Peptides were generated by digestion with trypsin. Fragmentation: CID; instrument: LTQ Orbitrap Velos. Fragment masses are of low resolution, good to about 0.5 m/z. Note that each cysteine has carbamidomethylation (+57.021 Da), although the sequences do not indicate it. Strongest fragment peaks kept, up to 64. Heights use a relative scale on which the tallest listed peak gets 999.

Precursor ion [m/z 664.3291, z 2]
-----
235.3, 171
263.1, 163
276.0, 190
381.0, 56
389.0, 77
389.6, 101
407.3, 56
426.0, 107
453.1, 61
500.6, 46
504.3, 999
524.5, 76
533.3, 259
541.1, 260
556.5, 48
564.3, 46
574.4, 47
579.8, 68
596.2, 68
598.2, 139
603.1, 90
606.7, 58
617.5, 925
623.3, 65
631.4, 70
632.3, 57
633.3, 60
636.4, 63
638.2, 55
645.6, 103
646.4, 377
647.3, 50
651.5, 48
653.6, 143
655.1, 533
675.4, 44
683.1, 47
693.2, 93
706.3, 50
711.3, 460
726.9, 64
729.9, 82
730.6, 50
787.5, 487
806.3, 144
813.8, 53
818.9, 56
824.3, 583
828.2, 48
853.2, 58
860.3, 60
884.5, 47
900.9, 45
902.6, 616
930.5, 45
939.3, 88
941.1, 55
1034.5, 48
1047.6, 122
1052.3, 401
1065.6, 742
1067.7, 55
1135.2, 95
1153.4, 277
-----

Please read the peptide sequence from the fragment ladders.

Precursor m/z 664.3291 at 2+ works out to 1326.644 Da neutral mass.

Reading the y ions from the C-terminus, with water plus a proton (19.018) as the start:
y2 276.0: +257.0 = perhaps A + W, or C(+57.02) + P, or E + K/Q, or R + T (order unknown)
y4 504.3: +228.3 = perhaps D + L/I, or E + V, or M + P, or N + N (order unknown)
y5 617.5: +113.2 = L/I
y6 730.6: +113.1 = L/I
y7 787.5: +56.9 = G
y8 902.6: +115.1 = D
y9 1065.6: +163.0 = Y
Delta (MH+ - last y): 262.1 = perhaps D + F, or D + M(+15.99), or M + M, or V + Y (order unknown)

b series, read from the N-terminus, starting from a proton (1.007):
b2 263.1: +262.1 = perhaps D + F, or D + M(+15.99), or M + M, or V + Y (order unknown)
b3 426.0: +162.9 = Y
b4 541.1: +115.1 = D
b5 598.2: +57.1 = G
b6 711.3: +113.1 = L/I
b7 824.3: +113.0 = L/I
b8 939.3: +115.0 = D
b9 1052.3: +113.0 = L/I
b10 1153.4: +101.1 = T
Step from the final b ion to the whole peptide (MH+ - H2O): 156.2 = R

Partial sequence: <gap 262.1>YDGLLDLTR. I and L are not distinguished.

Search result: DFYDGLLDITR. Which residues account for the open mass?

DF weighs 262.095, for the gap of 262.1.
Whole peptide: calculated 1326.646 Da, measured 1326.644.

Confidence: confident, 99%
Fragment annotation:
* 235.3 = a2
* 263.1 = b2
* 276.0 = y2
* 426.0 = b3
* 504.3 = y4
* 533.3 = y9²⁺
* 541.1 = b4
* 598.2 = b5
* 617.5 = y5
* 655.1 = parent-H2O²⁺
* 693.2 = b6-H2O
* 711.3 = b6
* 730.6 = y6
* 787.5 = y7
* 806.3 = b7-H2O
* 824.3 = b7
* 884.5 = y8-H2O
* 902.6 = y8
* 939.3 = b8
* 1034.5 = b9-H2O
* 1047.6 = y9-H2O
* 1052.3 = b9
* 1065.6 = y9
* 1153.4 = b10